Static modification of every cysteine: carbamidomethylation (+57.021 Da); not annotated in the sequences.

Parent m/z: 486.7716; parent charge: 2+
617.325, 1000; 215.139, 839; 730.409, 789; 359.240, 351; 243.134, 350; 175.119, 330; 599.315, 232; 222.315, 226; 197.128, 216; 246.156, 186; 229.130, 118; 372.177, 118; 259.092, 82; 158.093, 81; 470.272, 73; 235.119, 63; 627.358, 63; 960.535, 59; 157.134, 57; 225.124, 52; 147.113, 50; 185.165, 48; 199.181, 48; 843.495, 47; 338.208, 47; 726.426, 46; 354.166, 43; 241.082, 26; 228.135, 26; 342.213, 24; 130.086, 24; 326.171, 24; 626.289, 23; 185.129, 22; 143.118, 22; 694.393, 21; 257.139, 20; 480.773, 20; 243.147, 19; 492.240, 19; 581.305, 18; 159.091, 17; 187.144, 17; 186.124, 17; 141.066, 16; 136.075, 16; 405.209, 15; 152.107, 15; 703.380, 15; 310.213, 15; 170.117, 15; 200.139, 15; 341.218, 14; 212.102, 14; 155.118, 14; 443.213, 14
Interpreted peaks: 175.119 y1 +R; 246.156 y2 +A; 359.240 y3 +I; 617.325 y5 +EE; 730.409 y6 +L; 843.495 y7 +L; 243.134 b2 +EL; 158.093 y1-17; 229.130 y2-17; 342.213 y3-17; 470.272 y4-18; 599.315 y5-18; 225.124 b2-18; 338.208 b3-18; 215.139 a2; 157.134 IA-28 internal; 185.129 IA internal; 241.082 EE-18 internal; 259.092 EE internal; 354.166 LEE-18 internal; 372.177 LEE internal; 443.213 EEIA internal
Likeliest peptide: ELLEEIAR
Probability: 99%
Modified residues: none; Share of listed intensity explained: 79%; Backbone bonds with an ion: 6 of 7; Observed mass: 971.529 Da; Order taken from the database: none

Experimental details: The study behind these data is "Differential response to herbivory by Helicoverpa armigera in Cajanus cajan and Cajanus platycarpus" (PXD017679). The sample was taken from Cajanus cajan. Sample details: material: leaf. Protease: trypsin. Instrument: Q Exactive HF.